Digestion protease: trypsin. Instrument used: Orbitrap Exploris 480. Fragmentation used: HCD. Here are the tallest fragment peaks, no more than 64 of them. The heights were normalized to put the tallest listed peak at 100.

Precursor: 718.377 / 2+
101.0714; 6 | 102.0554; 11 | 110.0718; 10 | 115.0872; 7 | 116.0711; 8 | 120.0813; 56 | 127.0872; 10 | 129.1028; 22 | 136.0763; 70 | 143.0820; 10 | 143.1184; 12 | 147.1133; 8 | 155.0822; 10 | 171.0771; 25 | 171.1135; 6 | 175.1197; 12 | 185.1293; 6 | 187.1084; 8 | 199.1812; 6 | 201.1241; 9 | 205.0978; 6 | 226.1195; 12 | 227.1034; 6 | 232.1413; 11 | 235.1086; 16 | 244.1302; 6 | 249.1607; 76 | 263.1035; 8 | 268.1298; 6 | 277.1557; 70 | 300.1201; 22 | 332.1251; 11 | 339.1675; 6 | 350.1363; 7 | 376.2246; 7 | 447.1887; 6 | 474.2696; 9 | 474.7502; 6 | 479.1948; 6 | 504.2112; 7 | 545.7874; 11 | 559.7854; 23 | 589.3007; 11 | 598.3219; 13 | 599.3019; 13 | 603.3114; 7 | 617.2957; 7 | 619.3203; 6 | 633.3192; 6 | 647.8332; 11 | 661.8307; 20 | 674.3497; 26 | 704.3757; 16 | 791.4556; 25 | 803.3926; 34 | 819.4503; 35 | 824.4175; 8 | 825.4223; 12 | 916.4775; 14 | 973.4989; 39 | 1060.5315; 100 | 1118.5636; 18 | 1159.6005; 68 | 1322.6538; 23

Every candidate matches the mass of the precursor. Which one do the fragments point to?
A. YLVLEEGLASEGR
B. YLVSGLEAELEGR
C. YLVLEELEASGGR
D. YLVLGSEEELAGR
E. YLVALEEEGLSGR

B. The counts of b and y ions that match are 6 for A, 12 for B, 6 for C, 8 for D and 6 for E.

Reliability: 0.99
Identified fragments:
1060.5315,y10
249.1607,a2
136.0763,Y immonium
277.1557,b2
1159.6005,y11
973.4989,y9
803.3926,y7
674.3497,y6
916.4775,y8
226.1195,VSG-H2O internal
175.1197,y1
143.1184,GL-CO internal
102.0554,E immonium
232.1413,y2
474.2696,y4
187.1084,VS internal
603.3114,y5
376.2246,b3
244.1302,VSG internal
171.1135,GL internal